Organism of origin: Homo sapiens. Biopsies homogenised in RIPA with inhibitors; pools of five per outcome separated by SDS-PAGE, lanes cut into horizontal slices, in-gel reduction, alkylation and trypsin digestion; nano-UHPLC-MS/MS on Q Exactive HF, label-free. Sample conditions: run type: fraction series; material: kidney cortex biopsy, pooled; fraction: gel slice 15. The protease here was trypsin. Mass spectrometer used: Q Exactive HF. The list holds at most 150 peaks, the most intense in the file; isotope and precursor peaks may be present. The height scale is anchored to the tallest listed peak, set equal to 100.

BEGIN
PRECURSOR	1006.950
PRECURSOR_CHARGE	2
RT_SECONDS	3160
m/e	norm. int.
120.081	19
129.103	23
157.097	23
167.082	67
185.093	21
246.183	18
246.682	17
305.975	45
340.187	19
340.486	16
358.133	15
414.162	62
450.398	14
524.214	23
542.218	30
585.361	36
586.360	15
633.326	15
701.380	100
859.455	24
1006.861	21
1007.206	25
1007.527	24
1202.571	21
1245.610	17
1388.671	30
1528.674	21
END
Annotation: 246.183 is y2, 585.361 is y5, 1528.674 is y13, 185.093 is b2, 414.162 is b4, 542.218 is b6, 129.103 is y1-H2O, 167.082 is b2-H2O, 524.214 is b6-H2O, 157.097 is a2, 340.187 is int PIE, 358.133 is int NDAG, 120.081 is F immonium, 586.360 is y5 isotope
Top hit: [Acetyl]-AANDAGYFNDEM[Oxidation]APIEVK
ID confidence: outside chance
Alternatives: none